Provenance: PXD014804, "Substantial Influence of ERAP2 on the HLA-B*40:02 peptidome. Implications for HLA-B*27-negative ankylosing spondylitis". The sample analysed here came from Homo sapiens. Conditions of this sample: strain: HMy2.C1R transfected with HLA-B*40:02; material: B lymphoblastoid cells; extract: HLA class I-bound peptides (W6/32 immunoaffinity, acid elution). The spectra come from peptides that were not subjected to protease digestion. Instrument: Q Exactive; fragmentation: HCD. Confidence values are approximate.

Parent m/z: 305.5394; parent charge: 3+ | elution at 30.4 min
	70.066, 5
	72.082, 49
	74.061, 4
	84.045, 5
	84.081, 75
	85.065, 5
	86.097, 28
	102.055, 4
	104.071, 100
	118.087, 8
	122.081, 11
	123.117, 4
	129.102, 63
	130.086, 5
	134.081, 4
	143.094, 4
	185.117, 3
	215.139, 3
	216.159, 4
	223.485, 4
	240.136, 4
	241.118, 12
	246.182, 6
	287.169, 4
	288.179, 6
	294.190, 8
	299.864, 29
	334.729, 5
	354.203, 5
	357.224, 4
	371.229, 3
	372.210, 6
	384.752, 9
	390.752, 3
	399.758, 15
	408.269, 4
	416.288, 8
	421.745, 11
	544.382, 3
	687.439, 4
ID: KEIKGLKV
ID confidence: 0.99
Other contenders: none
Formula: C42H79N11O11; Mass error: +0.3 ppm; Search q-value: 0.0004; Observed mass: 913.596 Da; Residues the ladder does not order: K1-I3, G5-L6
Interpreted peaks: 118.087 y1 | 246.182 y2 | 416.288 y4 | 544.382 y5 | 371.229 b3 | 384.752 y7-H2O^2 | 240.136 b2-H2O | 241.118 b2-NH3 | 354.203 b3-NH3 | 390.752 b7-NH3^2 | 299.864 precursor-NH3^3 | 72.082 imm V | 84.045 imm E-H2O | 84.081 imm K-NH3 | 86.097 imm L/I | 102.055 imm E